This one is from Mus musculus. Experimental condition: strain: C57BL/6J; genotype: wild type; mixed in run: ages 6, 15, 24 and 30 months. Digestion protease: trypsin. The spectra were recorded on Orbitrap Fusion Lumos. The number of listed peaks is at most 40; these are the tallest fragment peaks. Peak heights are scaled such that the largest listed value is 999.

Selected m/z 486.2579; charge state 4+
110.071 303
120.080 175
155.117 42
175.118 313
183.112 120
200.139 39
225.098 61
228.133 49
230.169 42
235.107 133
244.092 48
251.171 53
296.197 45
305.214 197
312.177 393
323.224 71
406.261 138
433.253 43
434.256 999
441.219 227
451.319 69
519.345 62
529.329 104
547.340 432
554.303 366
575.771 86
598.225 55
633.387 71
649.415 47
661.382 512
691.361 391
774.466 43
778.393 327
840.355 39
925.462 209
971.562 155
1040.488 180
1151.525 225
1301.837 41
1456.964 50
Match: (+304.21)-ELNLQDFSHLEHR
ID confidence: very strong, 99%
Modifications: a TMTpro tag on the N-terminus; Monoisotopic mass: 1941.0029 Da; Precursor mass error: -0.2 ppm; Explained intensity: 87%; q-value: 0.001; From protein: F-actin-uncapping protein LRRC16A (Carmil1, Q6EDY6); Location: 193-205; Species: Mus musculus; Observed mass: 1941.002 Da
Ion assignments:
110.07 imm(H)
120.08 imm(F)
175.12 y1
200.14 internal-LN-CO
225.10 internal-SH
228.13 internal-LN
235.11 internal-FS
244.09 internal-QD
305.21 whole tag
312.18 y2
406.26 a1
434.26 b1
441.22 y3
519.35 a2
529.33 b2-H2O
547.34 b2
554.30 y4
575.77 y9-H2O++
633.39 a3
661.38 b3
691.36 y5
774.47 b4
778.39 y6
925.46 y7
1040.49 y8
1151.53 y9-NH3